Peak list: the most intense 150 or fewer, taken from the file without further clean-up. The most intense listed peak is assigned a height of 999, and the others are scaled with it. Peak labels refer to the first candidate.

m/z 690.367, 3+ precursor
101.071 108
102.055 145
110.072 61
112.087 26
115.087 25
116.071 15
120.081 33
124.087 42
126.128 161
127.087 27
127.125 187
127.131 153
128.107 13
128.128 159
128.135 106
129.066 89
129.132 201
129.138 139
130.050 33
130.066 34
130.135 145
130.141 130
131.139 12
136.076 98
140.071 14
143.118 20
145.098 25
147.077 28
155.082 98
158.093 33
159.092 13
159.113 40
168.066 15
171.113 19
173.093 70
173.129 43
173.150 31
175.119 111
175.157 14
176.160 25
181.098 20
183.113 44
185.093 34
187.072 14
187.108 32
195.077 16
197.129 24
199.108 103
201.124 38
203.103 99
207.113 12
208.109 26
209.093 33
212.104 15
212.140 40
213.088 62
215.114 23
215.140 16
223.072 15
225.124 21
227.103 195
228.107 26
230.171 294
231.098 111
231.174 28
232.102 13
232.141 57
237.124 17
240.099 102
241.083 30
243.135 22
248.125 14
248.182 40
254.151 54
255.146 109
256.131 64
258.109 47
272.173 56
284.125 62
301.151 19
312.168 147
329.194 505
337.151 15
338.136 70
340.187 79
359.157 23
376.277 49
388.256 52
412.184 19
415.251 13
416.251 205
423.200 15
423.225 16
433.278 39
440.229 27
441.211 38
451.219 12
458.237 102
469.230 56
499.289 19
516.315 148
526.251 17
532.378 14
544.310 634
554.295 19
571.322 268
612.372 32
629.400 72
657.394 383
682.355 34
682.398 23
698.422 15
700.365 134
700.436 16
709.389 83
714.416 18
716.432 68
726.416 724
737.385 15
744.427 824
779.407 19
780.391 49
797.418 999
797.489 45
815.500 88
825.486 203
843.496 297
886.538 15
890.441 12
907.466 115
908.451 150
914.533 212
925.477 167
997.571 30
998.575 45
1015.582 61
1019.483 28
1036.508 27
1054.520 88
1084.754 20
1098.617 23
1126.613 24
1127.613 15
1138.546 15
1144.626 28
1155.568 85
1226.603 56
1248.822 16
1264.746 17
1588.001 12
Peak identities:
mz,ion
101.071,immonium Q
102.055,immonium E
112.087,immonium R-NH3
126.128,reporter
127.087,internal GP-CO
127.125,reporter
127.131,reporter
128.128,reporter
128.135,reporter
129.132,reporter
129.138,reporter
130.135,reporter
130.141,reporter
131.139,reporter
143.118,internal VA-CO
145.098,internal AT-CO
155.082,internal GP
158.093,y1-NH3
159.092,immonium W
159.113,internal SV-CO
171.113,internal VA
173.093,internal AT
173.129,internal LS-CO
175.119,y1
183.113,internal LS-H2O
187.072,internal EG
187.108,internal SV
199.108,internal PE-CO
201.124,internal LS
203.103,internal TE-CO
209.093,internal PE-H2O
213.088,internal TE-H2O
215.140,internal EL-CO
225.124,internal EL-H2O
227.103,internal PE
228.107,internal PE 13C
230.171,whole tag
231.098,internal TE
231.174,whole tag 13C
232.102,internal TE 13C
240.099,internal EQ-H2O
243.135,internal EL
255.146,y2-NH3
258.109,internal EQ
272.173,y2
284.125,internal EGP
312.168,y3-NH3
329.194,y3
340.187,internal PEL
359.157,internal TEQ
388.256,a1
416.251,b1
440.229,y4-H2O
441.211,y4-NH3
458.237,y4
469.230,internal PELE
516.315,a2
526.251,internal PELEG
544.310,b2
554.295,y5-NH3
571.322,y5
629.400,a3
657.394,b3
682.355,y6-H2O
700.365,y6
716.432,a4
726.416,b4-H2O
744.427,b4
779.407,y7-H2O
780.391,y7-NH3
797.418,y7
815.500,a5
825.486,b5-H2O
843.496,b5
886.538,a6
907.466,y8-H2O
908.451,y8-NH3
914.533,b6
925.477,y8
997.571,b7-H2O
1015.582,b7
1036.508,y9-H2O
1054.520,y9
1126.613,b8-H2O
1127.613,b8-H2O 13C
1138.546,y10-NH3
1144.626,b8
1155.568,y10
1226.603,y11
Call: [+229.1629]-WQLSVATEQPELEGPR
Estimated probability: 99%
Other contenders: n/a
Formula: C89[13C]4H146N23[15N]O29 | Theoretical neutral mass: 2068.0792 Da | Explained intensity: 86% | Bond coverage: 15 of 15 | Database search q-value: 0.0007 | Protein match: Nucleolar RNA helicase 2 (DDX21, Q9NR30) | Position in protein: 703-718 | Order not fixed by the main ion series: none

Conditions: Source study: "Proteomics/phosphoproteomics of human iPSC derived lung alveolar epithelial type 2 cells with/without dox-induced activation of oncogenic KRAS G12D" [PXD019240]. The sample is from Homo sapiens. Digestion protease: trypsin. MS instrument: Q Exactive HF-X. Multiply charged fragments may be listed at their singly charged m/z, since the data were charge-deconvoluted.